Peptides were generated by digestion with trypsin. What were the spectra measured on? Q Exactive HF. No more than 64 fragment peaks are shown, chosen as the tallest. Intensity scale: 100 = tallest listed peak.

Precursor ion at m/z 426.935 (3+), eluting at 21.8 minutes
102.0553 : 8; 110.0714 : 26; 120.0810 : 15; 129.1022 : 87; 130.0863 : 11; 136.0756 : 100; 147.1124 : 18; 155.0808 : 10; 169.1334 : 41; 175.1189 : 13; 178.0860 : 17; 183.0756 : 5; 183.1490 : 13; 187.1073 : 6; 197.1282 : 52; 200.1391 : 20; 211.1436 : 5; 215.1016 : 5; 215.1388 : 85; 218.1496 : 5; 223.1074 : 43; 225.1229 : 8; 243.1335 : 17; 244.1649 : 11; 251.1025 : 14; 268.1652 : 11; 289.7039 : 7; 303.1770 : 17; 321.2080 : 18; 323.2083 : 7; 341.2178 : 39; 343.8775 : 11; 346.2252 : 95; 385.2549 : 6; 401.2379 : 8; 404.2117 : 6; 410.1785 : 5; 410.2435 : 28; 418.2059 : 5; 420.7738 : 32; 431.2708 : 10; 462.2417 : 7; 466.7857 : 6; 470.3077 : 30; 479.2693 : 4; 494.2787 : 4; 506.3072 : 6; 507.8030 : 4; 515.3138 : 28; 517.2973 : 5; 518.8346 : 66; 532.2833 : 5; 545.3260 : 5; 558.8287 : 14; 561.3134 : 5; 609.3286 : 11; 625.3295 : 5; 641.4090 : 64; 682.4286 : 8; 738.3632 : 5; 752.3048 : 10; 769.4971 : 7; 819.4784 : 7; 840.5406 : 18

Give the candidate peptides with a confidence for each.
- ELPVAKPIKGAR, probability 99%

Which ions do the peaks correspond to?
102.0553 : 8 a1+; 110.0714 : 26 ?; 120.0810 : 15 ?; 129.1022 : 87 ?; 130.0863 : 11 ?; 136.0756 : 100 ?; 147.1124 : 18 ?; 155.0808 : 10 ?; 169.1334 : 41 ?; 175.1189 : 13 y1+; 178.0860 : 17 ?; 183.0756 : 5 ?; 183.1490 : 13 ?; 187.1073 : 6 ?; 197.1282 : 52 ?; 200.1391 : 20 ?; 211.1436 : 5 ?; 215.1016 : 5 ?; 215.1388 : 85 a2+; 218.1496 : 5 ?; 223.1074 : 43 ?; 225.1229 : 8 b2-H2O+; 243.1335 : 17 b2+; 244.1649 : 11 ?; 251.1025 : 14 ?; 268.1652 : 11 int. PVA; 289.7039 : 7 ?; 303.1770 : 17 y3+; 321.2080 : 18 y6++; 323.2083 : 7 ?; 341.2178 : 39 ?; 343.8775 : 11 ?; 346.2252 : 95 y10+++; 385.2549 : 6 y7++; 401.2379 : 8 ?; 404.2117 : 6 ?; 410.1785 : 5 ?; 410.2435 : 28 ?; 418.2059 : 5 ?; 420.7738 : 32 y8++; 431.2708 : 10 y4+; 462.2417 : 7 ?; 466.7857 : 6 ?; 470.3077 : 30 y9++; 479.2693 : 4 ?; 494.2787 : 4 ?; 506.3072 : 6 ?; 507.8030 : 4 ?; 515.3138 : 28 ?; 517.2973 : 5 ?; 518.8346 : 66 y10++; 532.2833 : 5 ?; 545.3260 : 5 ?; 558.8287 : 14 ?; 561.3134 : 5 ?; 609.3286 : 11 ?; 625.3295 : 5 ?; 641.4090 : 64 y6+; 682.4286 : 8 ?; 738.3632 : 5 ?; 752.3048 : 10 ?; 769.4971 : 7 y7+; 819.4784 : 7 ?; 840.5406 : 18 y8+